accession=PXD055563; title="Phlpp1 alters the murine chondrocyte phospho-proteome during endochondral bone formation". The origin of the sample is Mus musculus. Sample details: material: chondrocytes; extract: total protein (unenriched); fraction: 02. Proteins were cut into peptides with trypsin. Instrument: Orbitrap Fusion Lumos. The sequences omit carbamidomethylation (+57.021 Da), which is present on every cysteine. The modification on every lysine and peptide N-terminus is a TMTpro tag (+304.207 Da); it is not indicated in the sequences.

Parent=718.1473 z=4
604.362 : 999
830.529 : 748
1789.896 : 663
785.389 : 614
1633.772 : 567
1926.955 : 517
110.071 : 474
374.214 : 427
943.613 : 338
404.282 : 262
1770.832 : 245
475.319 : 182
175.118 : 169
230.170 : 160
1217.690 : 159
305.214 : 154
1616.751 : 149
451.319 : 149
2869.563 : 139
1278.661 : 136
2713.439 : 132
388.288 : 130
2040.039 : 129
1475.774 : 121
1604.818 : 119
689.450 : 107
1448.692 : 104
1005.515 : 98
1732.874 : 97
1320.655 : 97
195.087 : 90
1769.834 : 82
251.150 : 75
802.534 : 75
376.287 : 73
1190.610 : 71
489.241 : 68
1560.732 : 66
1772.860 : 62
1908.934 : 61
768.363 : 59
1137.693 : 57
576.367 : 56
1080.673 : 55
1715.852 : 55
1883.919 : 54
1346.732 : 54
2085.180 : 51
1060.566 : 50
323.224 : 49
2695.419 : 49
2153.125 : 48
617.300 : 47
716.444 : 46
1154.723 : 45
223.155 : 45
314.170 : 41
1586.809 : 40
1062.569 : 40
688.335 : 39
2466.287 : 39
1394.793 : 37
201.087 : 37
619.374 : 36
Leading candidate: VAELILHGQEEEKPAQDQAR 99%
PTMs: only the fixed ones
Calculated mass: 2868.5591 Da
Precursor error: +0.4 ppm
Intensity explained: 74%
Backbone bonds with an ion: 18 of 19
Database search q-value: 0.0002
Peak annotations: 110.071 Imm-H; 175.118 y1; 195.087 int HG; 201.087 int AE; 223.155 int LH-CO; 251.150 int LH; 305.214 intact tag; 314.170 int AEL; 374.214 y3; 376.287 a1; 404.282 b1; 475.319 b2; 489.241 y4; 576.367 a3; 604.362 b3; 617.300 y5; 688.335 y6; 768.363 y7-NH3; 785.389 y7; 802.534 a5; 830.529 b5; 943.613 b6; 1080.673 b7; 1137.693 b8; 1217.690 y8; 1346.732 y9; 1394.793 b10; 1475.774 y10; 1586.809 y11-H2O; 1604.818 y11; 1715.852 y12-NH3; 1732.874 y12; 1772.860 y13-NH3; 1789.896 y13; 1908.934 y14-H2O; 1926.955 y14; 2040.039 y15; 2085.180 b13; 2153.125 y16; 2466.287 y19; 2869.563 parent